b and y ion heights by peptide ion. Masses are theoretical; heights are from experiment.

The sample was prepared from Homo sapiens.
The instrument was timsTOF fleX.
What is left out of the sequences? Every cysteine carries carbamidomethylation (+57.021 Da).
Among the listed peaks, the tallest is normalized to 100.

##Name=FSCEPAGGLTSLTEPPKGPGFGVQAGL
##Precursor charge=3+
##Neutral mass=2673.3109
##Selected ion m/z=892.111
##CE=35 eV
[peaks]
    878.467,68 (y18++)
    902.473,76 (y10)
    915.441,75 (b18++)
    919.398,18 (b9)
    935.009,51 (y19++)
    992.031,75 (y21++)
    992.478,99 (b20++)
    1020.445,32 (b10)
    1066.012,66 (b21++)
    1076.076,100 (y23++)
    1094.523,79 (b22++)
    1107.478,68 (b11)
    1144.057,58 (b23++)
    1220.612,24 (y25++)

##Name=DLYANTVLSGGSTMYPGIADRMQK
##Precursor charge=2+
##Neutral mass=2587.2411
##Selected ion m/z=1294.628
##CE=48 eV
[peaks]
    777.378,48 (b7)
    890.462,100 (b8)
    977.494,44 (b9)
    1034.515,42 (b10)
    1091.537,98 (b11)

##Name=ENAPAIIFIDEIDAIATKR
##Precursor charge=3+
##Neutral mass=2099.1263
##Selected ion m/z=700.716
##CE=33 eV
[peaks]
    774.447,18 (y7)
    887.531,48 (y8)
    893.509,100 (y16++)
    929.028,49 (y17++)
    969.540,29 (b9)
    1016.573,56 (y9)
    1131.600,42 (y10)
    1244.684,11 (y11)

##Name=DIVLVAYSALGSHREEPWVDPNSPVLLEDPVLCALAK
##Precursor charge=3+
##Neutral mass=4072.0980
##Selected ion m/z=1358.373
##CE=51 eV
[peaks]
    871.507,64 (y8)
    918.500,93 (y17++)
    919.476,71 (b17++)
    1012.515,100 (b18++)
    1045.593,32 (b10)
    1062.050,62 (b19++)
    1102.614,92 (b11)
    1115.577,51 (y10)
    1119.563,88 (b20++)
    1268.627,14 (b23++)

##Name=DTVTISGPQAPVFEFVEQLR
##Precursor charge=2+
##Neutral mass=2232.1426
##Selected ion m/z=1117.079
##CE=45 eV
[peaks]
    899.447,17 (b9)
    920.484,18 (y7)
    970.484,100 (b10)
    1067.537,63 (b11)
    1067.552,79 (y8)
    1166.605,34 (b12)
    1166.620,28 (y9)
    1263.673,49 (y10)

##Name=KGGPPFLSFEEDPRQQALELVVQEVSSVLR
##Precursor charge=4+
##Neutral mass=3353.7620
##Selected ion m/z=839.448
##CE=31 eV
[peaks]
    917.505,51 (y8)
    999.508,90 (b18++)
    1016.573,48 (y9)
    1064.029,100 (b19++)
    1115.642,70 (y10)
    1120.571,78 (b20++)
    1170.105,65 (b21++)
    1189.589,34 (b11)

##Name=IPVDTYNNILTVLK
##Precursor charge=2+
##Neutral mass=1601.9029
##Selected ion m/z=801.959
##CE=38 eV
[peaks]
    914.567,100 (y8)
    917.436,76 (b8)
    1030.520,36 (b9)
    1077.630,92 (y9)
    1143.604,67 (b10)

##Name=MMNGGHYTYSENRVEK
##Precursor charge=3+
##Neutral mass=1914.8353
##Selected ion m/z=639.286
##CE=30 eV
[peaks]
    771.317,81 (b13++)
    827.384,100 (y14++)
    861.442,65 (y7)
    885.372,86 (b15++)
    892.905,12 (y15++)
    1024.506,27 (y8)
    1125.553,32 (y9)

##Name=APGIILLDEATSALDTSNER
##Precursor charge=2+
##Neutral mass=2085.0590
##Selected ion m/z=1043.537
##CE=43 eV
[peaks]
    721.311,60 (y6)
    834.395,11 (y7)
    905.432,69 (y8)
    922.524,14 (b9)
    992.464,100 (y9)
    993.562,38 (b10)
    1093.512,30 (y10)
    1365.762,49 (b14)

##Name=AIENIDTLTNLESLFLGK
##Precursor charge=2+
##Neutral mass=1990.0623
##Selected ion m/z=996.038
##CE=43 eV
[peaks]
    757.373,18 (b7)
    793.445,28 (y7)
    870.457,7 (b8)
    906.529,25 (y8)
    971.504,21 (b9)
    1020.572,100 (y9)
    1121.620,15 (y10)
    1198.631,27 (b11)
    1234.704,44 (y11)
    1327.674,14 (b12)

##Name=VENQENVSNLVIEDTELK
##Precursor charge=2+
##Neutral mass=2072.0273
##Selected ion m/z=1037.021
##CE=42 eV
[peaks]
    847.441,78 (y7)
    900.406,58 (b8)
    946.509,100 (y8)
    1059.593,22 (y9)
    1127.533,35 (b10)

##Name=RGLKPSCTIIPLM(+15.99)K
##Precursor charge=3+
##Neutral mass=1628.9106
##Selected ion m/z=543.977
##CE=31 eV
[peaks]
    831.501,100 (y7)
    900.472,40 (b8)
    991.531,70 (y8)
    1013.556,37 (b9)
    1126.640,53 (b10)

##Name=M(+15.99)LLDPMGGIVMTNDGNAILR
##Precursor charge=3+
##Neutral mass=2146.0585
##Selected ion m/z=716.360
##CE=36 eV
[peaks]
    586.291,16 (b5)
    715.875,76 (y14++)
    717.331,79 (b6)
    831.374,16 (b8)
    872.458,24 (y8)
    944.458,40 (b9)
    973.506,100 (y9)
    1043.526,58 (b10)
    1104.547,75 (y10)

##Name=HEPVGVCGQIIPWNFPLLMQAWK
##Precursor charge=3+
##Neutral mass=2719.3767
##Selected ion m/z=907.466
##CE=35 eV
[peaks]
    964.431,86 (b9)
    971.524,84 (y16++)
    986.549,79 (y8)
    1029.535,51 (b18++)
    1077.515,59 (b10)
    1095.055,100 (b19++)
    1133.618,16 (y9)